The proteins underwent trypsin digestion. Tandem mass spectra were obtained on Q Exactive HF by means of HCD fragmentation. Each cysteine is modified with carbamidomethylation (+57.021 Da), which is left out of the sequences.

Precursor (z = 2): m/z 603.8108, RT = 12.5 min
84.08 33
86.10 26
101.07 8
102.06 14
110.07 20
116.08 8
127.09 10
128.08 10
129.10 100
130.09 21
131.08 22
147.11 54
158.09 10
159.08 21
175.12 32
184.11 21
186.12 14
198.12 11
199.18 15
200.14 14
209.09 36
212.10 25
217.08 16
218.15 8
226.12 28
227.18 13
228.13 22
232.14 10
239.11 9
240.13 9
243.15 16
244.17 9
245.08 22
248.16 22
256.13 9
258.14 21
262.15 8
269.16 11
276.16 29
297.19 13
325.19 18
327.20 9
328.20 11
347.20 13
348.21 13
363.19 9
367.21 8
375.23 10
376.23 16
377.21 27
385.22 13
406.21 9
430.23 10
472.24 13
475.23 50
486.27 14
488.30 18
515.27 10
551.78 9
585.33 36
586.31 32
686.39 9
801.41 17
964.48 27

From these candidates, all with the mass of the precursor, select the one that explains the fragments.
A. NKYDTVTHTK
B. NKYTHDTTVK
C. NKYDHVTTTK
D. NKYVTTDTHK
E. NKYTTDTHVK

Option: A; peptide: NKYDTVTHTK.

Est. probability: 99%
Peaks accounted for:
  129.10 y1-H2O
  147.11 y1
  585.33 y5
  84.08 K-NH3 immonium
  226.12 b2-NH3
  964.48 y8
  248.16 y2
  130.09 y1-NH3
  110.07 H immonium
  801.41 y7
  243.15 b2
  486.27 y4
  385.22 y3
  406.21 b3
  686.39 y6
  367.21 y3-H2O